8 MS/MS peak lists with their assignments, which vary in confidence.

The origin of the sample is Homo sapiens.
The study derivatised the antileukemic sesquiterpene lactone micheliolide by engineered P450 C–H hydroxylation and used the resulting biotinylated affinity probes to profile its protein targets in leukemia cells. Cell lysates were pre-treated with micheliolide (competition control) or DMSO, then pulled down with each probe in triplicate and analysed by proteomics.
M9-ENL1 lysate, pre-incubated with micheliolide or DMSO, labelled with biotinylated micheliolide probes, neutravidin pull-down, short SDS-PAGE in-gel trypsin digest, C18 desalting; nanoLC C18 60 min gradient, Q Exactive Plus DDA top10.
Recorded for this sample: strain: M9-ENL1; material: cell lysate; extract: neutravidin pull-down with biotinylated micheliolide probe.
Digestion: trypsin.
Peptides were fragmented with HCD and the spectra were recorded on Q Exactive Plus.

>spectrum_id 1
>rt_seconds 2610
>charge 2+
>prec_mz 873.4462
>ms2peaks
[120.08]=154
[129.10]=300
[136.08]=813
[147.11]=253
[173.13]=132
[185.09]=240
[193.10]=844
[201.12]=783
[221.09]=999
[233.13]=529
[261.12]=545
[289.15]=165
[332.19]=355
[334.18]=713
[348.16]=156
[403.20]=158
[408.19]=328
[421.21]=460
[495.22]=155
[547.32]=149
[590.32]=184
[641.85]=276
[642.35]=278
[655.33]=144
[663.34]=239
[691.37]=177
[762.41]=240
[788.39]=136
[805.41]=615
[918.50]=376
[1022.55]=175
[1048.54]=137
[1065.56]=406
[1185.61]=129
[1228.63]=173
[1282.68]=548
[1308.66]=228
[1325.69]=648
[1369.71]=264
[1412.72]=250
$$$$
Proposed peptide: GYISPYFINTSK[+43.0058]GQK (90%)
PTMs: carbamylation on K12; Precursor error: -0.3 ppm; Bond coverage: 11 of 14; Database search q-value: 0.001; Species: Homo sapiens
Peaks accounted for: b2 = 221.09, a2 = 193.10, immonium Y = 136.08, internal-IS = 201.12, b3 = 334.18, y11 = 1325.69, y7 = 805.41, internal-PY = 261.12, internal-PY-CO = 233.13, b4 = 421.21, y9 = 1065.56, y8 = 918.50, y3 = 332.19, internal-PYF = 408.19, y1-H2O = 129.10, y1 = 147.11, y12 = 1412.72, internal-SP = 185.09, y11 2+ = 663.34, y11-NH3 = 1308.66, y5 = 590.32, y6 = 691.37, y10 = 1228.63, b4-H2O = 403.20, internal-SPY = 348.16, internal-SPYF = 495.22, immonium F = 120.08, y9-NH3 = 1048.54, y7-NH3 = 788.39, internal-IS-CO = 173.13

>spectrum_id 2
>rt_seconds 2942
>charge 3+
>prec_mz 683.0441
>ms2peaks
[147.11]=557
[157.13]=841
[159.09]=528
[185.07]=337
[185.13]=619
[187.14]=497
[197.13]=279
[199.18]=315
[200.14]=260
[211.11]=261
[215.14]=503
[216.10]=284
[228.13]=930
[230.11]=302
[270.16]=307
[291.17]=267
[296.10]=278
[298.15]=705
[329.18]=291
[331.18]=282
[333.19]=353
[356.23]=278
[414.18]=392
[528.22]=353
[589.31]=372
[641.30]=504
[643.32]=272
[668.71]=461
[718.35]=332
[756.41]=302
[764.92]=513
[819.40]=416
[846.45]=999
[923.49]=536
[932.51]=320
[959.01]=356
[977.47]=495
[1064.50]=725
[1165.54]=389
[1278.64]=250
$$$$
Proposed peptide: LAK[+43.0058]YNQLLRIEEELGSK (35%); or [+43.0058]-LAKYNQLLRIEEELGSK (5%)
The fragments leave the site open.
Peaks accounted for, taking the likeliest candidate: y14 2+ = 846.45, a2 = 157.13, b2 = 185.13, y1 = 147.11, y15-NH3 2+ = 923.49, y13 2+ = 764.92, y16-NH3 2+ = 959.01, y13-NH3 2+ = 756.41, b3 = 356.23, y3 = 291.17

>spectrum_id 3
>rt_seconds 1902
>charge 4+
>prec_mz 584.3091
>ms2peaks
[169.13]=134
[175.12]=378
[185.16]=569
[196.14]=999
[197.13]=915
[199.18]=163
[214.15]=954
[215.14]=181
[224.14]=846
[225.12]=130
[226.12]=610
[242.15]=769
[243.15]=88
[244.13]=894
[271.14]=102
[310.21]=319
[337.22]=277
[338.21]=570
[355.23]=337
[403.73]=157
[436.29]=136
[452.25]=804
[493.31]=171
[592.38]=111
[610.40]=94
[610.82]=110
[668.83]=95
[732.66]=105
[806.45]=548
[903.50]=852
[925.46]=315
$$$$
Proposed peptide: QLIVGVNKM[+15.9949]DSTEPPYSQK[+28.0313]R (35%)
Peaks accounted for: a2 = 214.15, y7 = 903.50, b2-H2O = 224.14, y7 2+ = 452.25, b2 = 242.15, b3-NH3 = 338.21, y6 = 806.45, y1 = 175.12, b3 = 355.23, b3-H2O = 337.22, b5-H2O = 493.31, y6 2+ = 403.73, b4-H2O = 436.29, b2-NH3 = 225.12, b6-H2O = 592.38, y10 2+ = 610.82, internal-GVN = 271.14

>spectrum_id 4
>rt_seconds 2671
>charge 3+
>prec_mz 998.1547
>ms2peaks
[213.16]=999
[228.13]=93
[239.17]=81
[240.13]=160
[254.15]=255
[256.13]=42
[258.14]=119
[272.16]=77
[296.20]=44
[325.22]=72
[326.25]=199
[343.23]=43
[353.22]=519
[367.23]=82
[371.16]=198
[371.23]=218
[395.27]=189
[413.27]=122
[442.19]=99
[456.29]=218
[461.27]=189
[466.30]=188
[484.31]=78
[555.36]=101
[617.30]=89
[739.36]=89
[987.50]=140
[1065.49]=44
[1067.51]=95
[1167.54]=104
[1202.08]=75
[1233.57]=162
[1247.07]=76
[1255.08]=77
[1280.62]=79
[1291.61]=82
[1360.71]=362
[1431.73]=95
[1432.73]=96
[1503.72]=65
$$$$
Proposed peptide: VIISAPSADAPMFVM[+15.9949]GVNHEK[+43.0058]YDNSLK (20%); or VIISAPSADAPM[+15.9949]FVMGVNHEK[+43.0058]YDNSLK (10%)
The fragments leave the site open.
Peaks accounted for, taking the likeliest candidate: b2 = 213.16, internal-ISA-H2O = 254.15, b3 = 326.25, internal-PSAD = 371.16, b4-H2O = 395.27, y4 = 461.27, b5-H2O = 466.30, b4 = 413.27, internal-PSADA = 442.19, y6 = 739.36, b5 = 484.31, internal-ISA = 272.16, y22 2+ = 1255.08, internal-SAP = 256.13

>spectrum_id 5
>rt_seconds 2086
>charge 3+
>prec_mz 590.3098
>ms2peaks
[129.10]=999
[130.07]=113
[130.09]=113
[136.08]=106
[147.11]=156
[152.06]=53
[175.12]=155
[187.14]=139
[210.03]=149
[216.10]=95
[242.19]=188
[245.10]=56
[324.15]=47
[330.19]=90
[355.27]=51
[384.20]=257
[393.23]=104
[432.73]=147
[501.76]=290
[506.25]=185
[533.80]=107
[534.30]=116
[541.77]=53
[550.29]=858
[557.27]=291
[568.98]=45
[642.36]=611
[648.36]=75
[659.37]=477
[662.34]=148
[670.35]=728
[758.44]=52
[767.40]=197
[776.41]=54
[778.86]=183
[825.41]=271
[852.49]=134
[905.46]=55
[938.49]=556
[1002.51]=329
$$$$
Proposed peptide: RVHLM[+15.9949]NPM[+15.9949]VPGLTGSK (40%)
Peaks accounted for: y1-H2O = 129.10, y7 = 659.37, y10 2+ = 501.76, b6 2+ = 384.20, b6 = 767.40, b8 2+ = 506.25, y1 = 147.11, b7 2+ = 432.73, y1-NH3 = 130.09, b3 = 393.23, y7 2+ = 330.19, internal-PM[+15.9949] = 245.10, y9 = 905.46, y8 = 758.44, parent-CH4SO 3+ = 568.98

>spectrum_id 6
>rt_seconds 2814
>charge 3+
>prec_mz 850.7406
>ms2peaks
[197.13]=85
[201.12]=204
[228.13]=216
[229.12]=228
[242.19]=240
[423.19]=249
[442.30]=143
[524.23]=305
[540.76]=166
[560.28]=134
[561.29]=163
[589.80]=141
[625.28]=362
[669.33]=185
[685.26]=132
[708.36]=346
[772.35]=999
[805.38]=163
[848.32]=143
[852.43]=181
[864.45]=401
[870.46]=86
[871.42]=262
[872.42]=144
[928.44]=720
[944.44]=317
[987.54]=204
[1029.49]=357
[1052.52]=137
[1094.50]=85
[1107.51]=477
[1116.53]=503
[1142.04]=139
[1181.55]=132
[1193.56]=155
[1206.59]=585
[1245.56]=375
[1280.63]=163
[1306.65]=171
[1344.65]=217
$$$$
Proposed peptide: IKW[+15.9949]GDAGAEYVVESTGVFTTM[+15.9949]EK (65%)
Peaks accounted for: y6 = 772.35, y8 = 928.44, b11 = 1206.59, y10 = 1116.53, b10 = 1107.51, y8-CH4SO = 864.45, y11 = 1245.56, y5 = 625.28, y9 = 1029.49, b9 = 944.44, y4 = 524.23, y7 = 871.42, y3 = 423.19, b2 = 242.19, internal-VE = 229.12, y12 = 1344.65, internal-VE-CO = 201.12, b6-H2O = 669.33, y12-CH4SO = 1280.63, y5-CH4SO = 561.29, b22-H2O 2+ = 1193.56, y10-CH4SO = 1052.52

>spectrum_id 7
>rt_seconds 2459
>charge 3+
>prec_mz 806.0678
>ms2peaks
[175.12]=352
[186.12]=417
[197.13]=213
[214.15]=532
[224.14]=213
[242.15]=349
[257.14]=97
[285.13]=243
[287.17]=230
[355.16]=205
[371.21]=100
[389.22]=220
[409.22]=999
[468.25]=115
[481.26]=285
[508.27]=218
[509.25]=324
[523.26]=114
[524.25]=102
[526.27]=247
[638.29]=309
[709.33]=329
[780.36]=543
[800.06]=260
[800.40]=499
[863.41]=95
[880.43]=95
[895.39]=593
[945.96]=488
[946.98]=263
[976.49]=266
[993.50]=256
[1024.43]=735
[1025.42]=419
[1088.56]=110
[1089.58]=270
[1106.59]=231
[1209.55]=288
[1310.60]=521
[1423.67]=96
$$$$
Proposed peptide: QLFHPEQLITGKEDAANN[+0.9840]YAR (85%); or QLFHPEQLITGKEDAAN[+0.9840]NYAR (15%)
The fragments leave the site open.
PTMs: deamidation on N18; Precursor error: -0.1 ppm; Bond coverage: 15 of 20; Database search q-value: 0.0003
Peaks accounted for, taking the likeliest candidate: y3 = 409.22, y9 = 1024.43, y8 = 895.39, y7 = 780.36, a2 = 214.15, y12 = 1310.60, parent-NH3 3+ = 800.40, y17 2+ = 945.96, internal-GK = 186.12, y1 = 175.12, b2 = 242.15, y6 = 709.33, b4-NH3 = 509.25, y5 = 638.29, y11 = 1209.55, b9-NH3 = 1089.58, b8-NH3 = 976.49, b17 2+ = 946.98, parent-H2O 3+ = 800.06, b8 = 993.50, b4 = 526.27, internal-FH = 285.13, b9 = 1106.59, internal-TGK = 287.17, b3 = 389.22, b4-H2O = 508.27, b2-H2O = 224.14, y6 2+ = 355.16, internal-PEQL = 468.25, y4 = 524.25, b3-H2O = 371.21, internal-FH-CO = 257.14, y13 = 1423.67, b7-NH3 = 863.41, b7 = 880.43

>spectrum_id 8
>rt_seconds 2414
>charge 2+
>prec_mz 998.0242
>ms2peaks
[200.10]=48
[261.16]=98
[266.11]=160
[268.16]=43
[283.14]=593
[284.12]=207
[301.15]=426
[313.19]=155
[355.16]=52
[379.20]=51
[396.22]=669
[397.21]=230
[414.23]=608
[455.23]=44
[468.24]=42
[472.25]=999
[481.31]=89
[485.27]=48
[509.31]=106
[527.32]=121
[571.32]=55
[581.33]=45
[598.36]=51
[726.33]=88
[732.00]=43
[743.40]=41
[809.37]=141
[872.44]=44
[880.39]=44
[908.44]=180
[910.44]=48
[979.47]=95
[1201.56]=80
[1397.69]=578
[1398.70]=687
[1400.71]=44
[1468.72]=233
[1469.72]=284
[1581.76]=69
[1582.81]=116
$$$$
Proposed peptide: EK[+43.0058]LIAPVAEEEATVPNNK (50%); or [+43.0058]-EKLIAPVAEEEATVPNNK (40%)
The fragments leave the site open.
Species: Homo sapiens
Peaks accounted for, taking the likeliest candidate: y4 = 472.25, y13 isotope = 1398.70, b3-H2O = 396.22, b3 = 414.23, b2-H2O = 283.14, y13 = 1397.69, b2 = 301.15, y14 isotope = 1469.72, y14 = 1468.72, b3-NH3 = 397.21, b2-NH3 = 284.12, b4 = 527.32, b4-H2O = 509.31, y2 = 261.16, y11 = 1201.56, y5 = 571.32, b5 = 598.36, b5-NH3 = 581.33, y4-NH3 = 455.23, y8 = 872.44, internal-APV = 268.16, y7 = 743.40